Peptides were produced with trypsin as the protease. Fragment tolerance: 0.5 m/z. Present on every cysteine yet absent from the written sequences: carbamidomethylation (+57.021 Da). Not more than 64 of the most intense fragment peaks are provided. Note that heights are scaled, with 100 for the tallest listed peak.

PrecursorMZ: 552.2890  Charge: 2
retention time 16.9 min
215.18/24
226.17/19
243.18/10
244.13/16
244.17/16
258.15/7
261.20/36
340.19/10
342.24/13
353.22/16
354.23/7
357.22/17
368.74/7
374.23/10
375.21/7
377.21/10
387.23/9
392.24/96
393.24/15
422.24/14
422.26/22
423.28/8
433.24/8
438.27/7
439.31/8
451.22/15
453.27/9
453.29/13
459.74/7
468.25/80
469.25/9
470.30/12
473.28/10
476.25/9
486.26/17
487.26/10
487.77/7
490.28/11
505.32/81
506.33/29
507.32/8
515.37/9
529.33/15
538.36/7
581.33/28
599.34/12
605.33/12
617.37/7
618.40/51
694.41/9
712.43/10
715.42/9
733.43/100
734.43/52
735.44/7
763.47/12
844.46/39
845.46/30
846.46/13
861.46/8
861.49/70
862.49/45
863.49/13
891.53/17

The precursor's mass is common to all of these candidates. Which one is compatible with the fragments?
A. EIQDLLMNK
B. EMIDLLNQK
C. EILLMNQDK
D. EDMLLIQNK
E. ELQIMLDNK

A (EIQDLLMNK).

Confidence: 99%
Annotated peaks: {"261.20": "y2 +NK", "392.24": "y3 +M", "505.32": "y4 +L", "618.40": "y5 +L", "733.43": "y6 +D", "861.49": "y7 +Q", "487.77": "y8^2 +I", "243.18": "b2 +EI", "486.26": "b4 +QD", "599.34": "b5 +L", "712.43": "b6 +L", "244.17": "y2-17", "374.23": "y3-18", "715.42": "y6-18", "844.46": "y7-17", "353.22": "b3-18", "468.25": "b4-18", "581.33": "b5-18", "694.41": "b6-18", "215.18": "a2", "393.24": "y3 iso1", "506.33": "y4 iso1", "734.43": "y6 iso1", "862.49": "y7 iso1"}